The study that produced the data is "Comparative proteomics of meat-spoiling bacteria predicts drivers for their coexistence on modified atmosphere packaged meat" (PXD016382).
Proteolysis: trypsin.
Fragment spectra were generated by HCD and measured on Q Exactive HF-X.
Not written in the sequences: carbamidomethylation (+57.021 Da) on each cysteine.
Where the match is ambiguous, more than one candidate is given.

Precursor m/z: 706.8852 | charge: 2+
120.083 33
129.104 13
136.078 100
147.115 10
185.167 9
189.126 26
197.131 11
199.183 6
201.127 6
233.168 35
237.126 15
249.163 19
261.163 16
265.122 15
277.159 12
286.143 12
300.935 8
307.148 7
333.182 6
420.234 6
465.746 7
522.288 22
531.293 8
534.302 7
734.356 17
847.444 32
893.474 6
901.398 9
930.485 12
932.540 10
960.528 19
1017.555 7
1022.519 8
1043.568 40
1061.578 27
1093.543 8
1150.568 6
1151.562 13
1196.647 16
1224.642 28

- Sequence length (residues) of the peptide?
  12 residues long.

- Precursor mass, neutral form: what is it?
  1411.756 Da; that is (m/z − 1.00728) times 2.

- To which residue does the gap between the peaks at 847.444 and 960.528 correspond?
  The gap is 113.084, which matches leucine or isoleucine (L/I), residue mass 113.084.

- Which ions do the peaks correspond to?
  y2	189.126
b2	277.159
b6	734.356
b7	847.444
b8	960.528
b9	1061.578
b9²⁺	531.293
b10	1224.642
b9-H2O	1043.568
b9-H2O²⁺	522.288
a2	249.163
a10	1196.647
int(TY-CO)	237.126
int(TY)	265.122
imm. Y	136.078

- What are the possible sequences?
  IYRDGEIITYLG
Confidence in the match: confident
Other possibilities: nothing close

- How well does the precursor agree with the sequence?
  The deviation from the calculated m/z of 706.8746 is +14.9 ppm.